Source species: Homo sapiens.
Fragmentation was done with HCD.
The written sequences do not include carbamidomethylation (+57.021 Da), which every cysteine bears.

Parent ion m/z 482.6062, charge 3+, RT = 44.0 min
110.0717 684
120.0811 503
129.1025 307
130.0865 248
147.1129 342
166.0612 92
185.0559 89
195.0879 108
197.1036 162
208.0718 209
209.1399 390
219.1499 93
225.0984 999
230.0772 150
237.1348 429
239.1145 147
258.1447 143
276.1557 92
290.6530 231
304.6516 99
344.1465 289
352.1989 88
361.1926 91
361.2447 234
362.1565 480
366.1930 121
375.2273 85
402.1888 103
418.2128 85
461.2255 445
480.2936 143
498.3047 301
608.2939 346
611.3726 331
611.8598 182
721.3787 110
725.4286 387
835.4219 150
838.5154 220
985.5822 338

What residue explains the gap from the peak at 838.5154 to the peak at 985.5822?
The distance between the peaks is 147.0668, which fits the residue mass of phenylalanine (F), 147.0684.

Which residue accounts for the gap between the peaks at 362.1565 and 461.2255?
Gap 99.0690: valine (V), residue mass 99.0684.

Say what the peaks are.
110.07 imm H
120.08 imm F
129.10 y1-H2O
130.09 y1-NH3
147.11 y1
197.10 a2
209.14 HV-CO internal
225.10 b2
237.13 HV internal
239.11 HT internal
304.65 b5++
344.15 b3-H2O
352.20 LHT internal
361.19 b6++
361.24 y3
362.16 b3
418.21 b7++
461.23 b4
480.29 y4-H2O
498.30 y4
608.29 b5
721.38 b6
725.43 y6
835.42 b7
838.52 y7
985.58 y8

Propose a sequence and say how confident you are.
1. SHHVFLNLHTLK	near certain, 99%

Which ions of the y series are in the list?
y1, y3, y4, y6, y7 and y8.

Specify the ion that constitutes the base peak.
m/z 225.0984 is b2: the first 2 residues (SH), charge 1+.